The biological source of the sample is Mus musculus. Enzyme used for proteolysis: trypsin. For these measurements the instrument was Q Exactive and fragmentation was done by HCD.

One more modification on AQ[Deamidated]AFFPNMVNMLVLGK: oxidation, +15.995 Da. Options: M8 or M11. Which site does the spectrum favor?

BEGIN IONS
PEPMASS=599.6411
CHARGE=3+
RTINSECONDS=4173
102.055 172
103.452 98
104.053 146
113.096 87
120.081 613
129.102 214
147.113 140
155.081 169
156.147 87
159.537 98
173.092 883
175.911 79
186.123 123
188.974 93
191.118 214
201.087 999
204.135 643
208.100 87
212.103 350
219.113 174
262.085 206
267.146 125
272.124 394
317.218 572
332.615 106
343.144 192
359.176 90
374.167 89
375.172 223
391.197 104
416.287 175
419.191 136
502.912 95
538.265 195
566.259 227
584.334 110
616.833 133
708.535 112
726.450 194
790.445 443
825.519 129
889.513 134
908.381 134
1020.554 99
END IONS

The modification is assigned to M11: AQ[Deamidated]AFFPNMVNM[Oxidation]LVLGK. The modification must be on M11, not on M8, to fit y7 at 790.445, y8 at 889.513 and b8 at 908.381.

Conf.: 0.98
Marked peaks:
mz,ion
201.087,b2
173.092,a2
204.135,y2
120.081,F immonium
317.218,y3
790.445,y7
272.124,b3
212.103,int. PN
566.259,b5
375.172,int. NM[Oxidation]L
129.102,y1-H2O
191.118,int. AF-CO
262.085,int. NM[Oxidation]
538.265,a5
726.450,y7-CH4SO
343.144,int. PNM
416.287,y4
219.113,int. AF
104.053,M immonium
147.113,y1
419.191,b4
889.513,y8
908.381,b8
825.519,y8-CH4SO
186.123,y2-H2O
391.197,a4
1020.554,y9